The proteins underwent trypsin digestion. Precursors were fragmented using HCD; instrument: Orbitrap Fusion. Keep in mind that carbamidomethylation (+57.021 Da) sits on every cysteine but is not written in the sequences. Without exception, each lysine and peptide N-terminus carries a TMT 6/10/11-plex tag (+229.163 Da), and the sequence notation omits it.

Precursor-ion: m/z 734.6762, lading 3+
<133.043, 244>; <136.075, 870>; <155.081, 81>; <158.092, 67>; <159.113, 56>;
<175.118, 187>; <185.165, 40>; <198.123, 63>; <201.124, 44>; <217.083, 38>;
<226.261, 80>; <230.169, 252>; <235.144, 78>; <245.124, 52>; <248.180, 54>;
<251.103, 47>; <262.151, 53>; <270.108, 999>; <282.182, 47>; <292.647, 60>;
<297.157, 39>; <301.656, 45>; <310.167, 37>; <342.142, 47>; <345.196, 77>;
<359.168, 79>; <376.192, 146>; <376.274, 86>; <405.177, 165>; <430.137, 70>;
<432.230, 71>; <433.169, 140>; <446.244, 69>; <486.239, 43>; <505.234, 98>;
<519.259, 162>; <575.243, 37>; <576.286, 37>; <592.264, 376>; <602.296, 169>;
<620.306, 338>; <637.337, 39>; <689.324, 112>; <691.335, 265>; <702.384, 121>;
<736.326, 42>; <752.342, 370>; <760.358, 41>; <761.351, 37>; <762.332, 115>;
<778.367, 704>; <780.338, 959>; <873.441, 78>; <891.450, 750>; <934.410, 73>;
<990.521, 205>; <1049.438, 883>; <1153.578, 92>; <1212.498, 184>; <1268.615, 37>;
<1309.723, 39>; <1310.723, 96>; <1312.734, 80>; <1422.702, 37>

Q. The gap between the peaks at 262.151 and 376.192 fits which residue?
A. The residue matching the gap of 114.041 is asparagine (N), residue mass 114.043.

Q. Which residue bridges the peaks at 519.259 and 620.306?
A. The observed gap, 101.047, agrees with the residue mass of threonine (T), 101.048.

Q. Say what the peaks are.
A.
mz,ion
270.108,internal PGD
780.338,b5
1049.438,b8
136.075,Y immonium
891.450,y8
778.367,y7
592.264,y5
752.342,a5
620.306,b4
691.335,y6
230.169,cleaved tag
133.043,C(cam) immonium
990.521,y9
175.118,y1
1212.498,b9
602.296,b4-H2O
519.259,b3
376.192,y3
433.169,internal PGDY
762.332,b5-H2O
505.234,y4
1153.578,y10
155.081,internal PG
359.168,y3-NH3
873.441,y8-H2O
345.196,b1
934.410,b7
432.230,b2
430.137,internal CPGD
158.092,y1-NH3
262.151,y2
245.124,y2-NH3
201.124,internal LS
760.358,y7-H2O
217.083,internal SE
1268.615,y11
575.243,y5-NH3

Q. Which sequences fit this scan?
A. DSSTCPGDYVLSVSENSR (confidence 0.99)